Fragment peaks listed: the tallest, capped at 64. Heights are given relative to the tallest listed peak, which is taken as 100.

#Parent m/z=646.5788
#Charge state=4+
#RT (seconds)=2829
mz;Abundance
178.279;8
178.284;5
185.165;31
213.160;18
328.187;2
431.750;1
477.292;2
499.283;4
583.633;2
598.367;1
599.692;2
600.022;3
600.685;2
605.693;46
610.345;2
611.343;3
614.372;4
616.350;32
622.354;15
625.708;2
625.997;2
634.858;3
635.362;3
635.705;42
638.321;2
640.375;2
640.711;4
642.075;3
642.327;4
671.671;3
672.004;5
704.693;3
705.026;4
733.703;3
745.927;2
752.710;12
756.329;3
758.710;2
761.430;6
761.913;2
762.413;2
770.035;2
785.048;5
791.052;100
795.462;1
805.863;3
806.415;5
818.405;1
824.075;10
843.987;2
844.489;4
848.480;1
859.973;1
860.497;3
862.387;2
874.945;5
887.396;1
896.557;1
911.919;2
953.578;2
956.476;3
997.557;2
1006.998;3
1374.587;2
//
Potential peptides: {"LVDGSVTYHGNGDGTIHVYNVPLR": 0.99}
Modified residues: none
Matched intensity: 51%
Bond coverage: 14 of 23
Taxon: Bacillus subtilis
Residues the ladder does not order: G10-D13, G14-I16, N20-R24
Fragment annotation:
a2	185.165
b2	213.160
b3	328.187
y8^2+	499.283
y16^3+	583.633
y5	598.367
y11^2+	634.858
y11^2+ M+1	635.362
precursor-H2O^4+	642.075
precursor-NH3^4+	642.327
y18^3+	671.671
y18^3+ M+1	672.004
y19^3+	704.693
y19^3+ M+1	705.026
y20^3+	733.703
y21^3+	752.710
y6	761.430
y22^3+	791.052
y15^2+	806.415
y23^3+	824.075
y7	860.497
y16^2+	874.945
y17^2+	956.476
y8	997.557
y18^2+	1006.998

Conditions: Organism of origin: Bacillus subtilis subsp. subtilis str. 168. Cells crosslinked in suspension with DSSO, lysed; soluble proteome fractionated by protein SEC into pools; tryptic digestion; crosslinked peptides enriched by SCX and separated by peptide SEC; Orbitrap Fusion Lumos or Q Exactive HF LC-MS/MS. Conditions of this sample: strain: 168; material: cells, soluble proteome; treatment: in-cell crosslinking with DSSO; extract: crosslinked peptides enriched by cation exchange and size exclusion chromatography. The digest was prepared with trypsin. Tandem mass spectra were obtained on Orbitrap Fusion Lumos.